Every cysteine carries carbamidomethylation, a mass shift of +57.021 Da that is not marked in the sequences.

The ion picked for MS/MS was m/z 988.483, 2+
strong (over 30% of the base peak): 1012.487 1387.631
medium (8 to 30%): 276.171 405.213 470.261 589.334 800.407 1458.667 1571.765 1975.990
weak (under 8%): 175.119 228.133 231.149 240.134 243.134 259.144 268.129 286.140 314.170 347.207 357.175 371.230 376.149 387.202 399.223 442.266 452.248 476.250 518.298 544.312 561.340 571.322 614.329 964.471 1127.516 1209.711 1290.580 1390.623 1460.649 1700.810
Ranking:
* FKELAPYDPDWYYIR, probability 99%
Mods: none
Calculated monoisotopic mass: 1974.9516 Da
Share of listed intensity explained: 83%
Backbone bonds with an ion: 10 of 14
Protein: 40S ribosomal protein S19 (NEMVEDRAFT_v1g172396, A7SN77)
Organism: Nematostella vectensis
Precursor neutral mass: 1974.951 Da
Residues whose order the peaks leave open: F1-K2, P9-D10, Y12-I14
Labelled peaks: y1 at 175.119 | internal EL at 243.134 | b2-NH3 at 259.144 | b2 at 276.171 | internal ELA at 314.170 | internal KEL at 371.230 | internal PYD at 376.149 | b3-H2O at 387.202 | b3 at 405.213 | internal KELA at 442.266 | b4 at 518.298 | a5 at 561.340 | b5-H2O at 571.322 | b5 at 589.334 | y4 at 614.329 | y5 at 800.407 | b8 at 964.471 | y7 at 1012.487 | y8 at 1127.516 | y9 at 1290.580 | y10 at 1387.631 | y11 at 1458.667 | y12 at 1571.765 | y13 at 1700.810

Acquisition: The analysed material came from Nematostella vectensis. enzyme=trypsin. Tandem mass spectra were obtained on Q Exactive. Fragments with a clear isotope pattern were recalculated as singly charged ions.